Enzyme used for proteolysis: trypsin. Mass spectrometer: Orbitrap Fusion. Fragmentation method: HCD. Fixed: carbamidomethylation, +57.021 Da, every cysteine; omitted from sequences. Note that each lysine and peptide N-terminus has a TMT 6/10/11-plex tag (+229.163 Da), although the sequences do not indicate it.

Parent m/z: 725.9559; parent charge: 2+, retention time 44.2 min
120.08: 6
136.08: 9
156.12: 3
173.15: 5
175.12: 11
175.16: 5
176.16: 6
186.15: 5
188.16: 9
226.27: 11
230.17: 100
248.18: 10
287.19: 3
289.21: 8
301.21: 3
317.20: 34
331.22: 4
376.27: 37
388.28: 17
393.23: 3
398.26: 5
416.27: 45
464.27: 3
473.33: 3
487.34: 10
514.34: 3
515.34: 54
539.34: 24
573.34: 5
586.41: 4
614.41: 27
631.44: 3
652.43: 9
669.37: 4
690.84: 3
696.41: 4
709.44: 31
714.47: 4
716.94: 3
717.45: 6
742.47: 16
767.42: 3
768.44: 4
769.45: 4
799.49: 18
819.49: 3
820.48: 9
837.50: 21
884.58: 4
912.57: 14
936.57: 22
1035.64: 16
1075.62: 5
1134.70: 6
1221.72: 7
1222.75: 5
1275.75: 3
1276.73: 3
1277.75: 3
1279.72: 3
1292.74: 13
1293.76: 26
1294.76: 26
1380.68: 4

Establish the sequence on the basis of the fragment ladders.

Since the precursor at m/z 725.9559 has charge 2+, its neutral mass is 1449.897 Da.

The y series is read from the C-terminus and starts from water plus a proton (19.018):
y1 376.27: +357.25 = K(+229.16)
y2 539.34: +163.07 = Y
y3 652.43: +113.09 = L/I
y4 709.44: +57.01 = G
y5 837.50: +128.06 = Q
y6 936.57: +99.07 = V
y7 1035.64: +99.07 = V
y8 1134.70: +99.06 = V
Last y ion to whole peptide (MH+): 316.20 = S with the terminal +229.16

b ladder, read from the N-terminal end, beginning with a proton (1.007):
b1 317.20: +316.19 = S with the terminal +229.16
b2 416.27: +99.07 = V
b3 515.34: +99.07 = V
b4 614.41: +99.07 = V
b5 742.47: +128.06 = Q
b6 799.49: +57.02 = G
b7 912.57: +113.08 = L/I
b8 1075.62: +163.05 = Y
From the final b ion to the whole peptide (MH+ minus water): 357.27 = K(+229.16)

The matched peptide reads SVVVQGLYK and has a calculated mass of 1449.896 Da. The masses do not tell L from I, so that choice is not read from the ladders.

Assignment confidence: 0.99
Peak annotations:
136.08  Y immonium
230.17  whole tag
289.21  a1
317.20  b1
376.27  y1
388.28  a2
398.26  b2-H2O
416.27  b2
487.34  a3
515.34  b3
539.34  y2
586.41  a4
614.41  b4
652.43  y3
709.44  y4
714.47  a5
716.94  parent-H2O^2
742.47  b5
799.49  b6
820.48  y5-NH3
837.50  y5
884.58  a7
912.57  b7
936.57  y6
1035.64  y7
1075.62  b8
1134.70  y8